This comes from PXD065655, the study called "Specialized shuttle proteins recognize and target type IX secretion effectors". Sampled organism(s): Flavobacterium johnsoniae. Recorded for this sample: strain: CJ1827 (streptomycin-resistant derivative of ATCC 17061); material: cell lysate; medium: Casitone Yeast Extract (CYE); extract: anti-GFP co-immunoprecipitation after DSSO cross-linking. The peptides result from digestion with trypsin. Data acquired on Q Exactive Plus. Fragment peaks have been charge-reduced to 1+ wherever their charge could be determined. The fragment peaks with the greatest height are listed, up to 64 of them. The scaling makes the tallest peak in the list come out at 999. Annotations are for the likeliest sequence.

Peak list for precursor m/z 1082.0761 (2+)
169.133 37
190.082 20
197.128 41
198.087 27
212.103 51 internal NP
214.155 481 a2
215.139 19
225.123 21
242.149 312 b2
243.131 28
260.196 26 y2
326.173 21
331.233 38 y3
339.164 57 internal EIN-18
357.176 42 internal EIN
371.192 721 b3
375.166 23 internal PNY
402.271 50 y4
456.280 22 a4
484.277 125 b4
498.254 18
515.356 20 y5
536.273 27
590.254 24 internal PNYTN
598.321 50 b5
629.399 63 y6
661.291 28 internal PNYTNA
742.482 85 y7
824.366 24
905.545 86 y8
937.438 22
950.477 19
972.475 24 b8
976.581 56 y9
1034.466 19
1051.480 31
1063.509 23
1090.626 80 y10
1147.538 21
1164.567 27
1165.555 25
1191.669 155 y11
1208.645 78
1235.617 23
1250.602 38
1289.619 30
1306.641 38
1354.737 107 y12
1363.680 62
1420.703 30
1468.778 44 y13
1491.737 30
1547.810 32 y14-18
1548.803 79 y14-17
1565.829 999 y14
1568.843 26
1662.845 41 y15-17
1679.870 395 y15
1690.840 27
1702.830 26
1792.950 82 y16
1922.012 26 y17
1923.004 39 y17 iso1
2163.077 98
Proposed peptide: [Carbamidomethyl]-AIEINPNYTNAYLNLAALK, 75%; else something else, 25%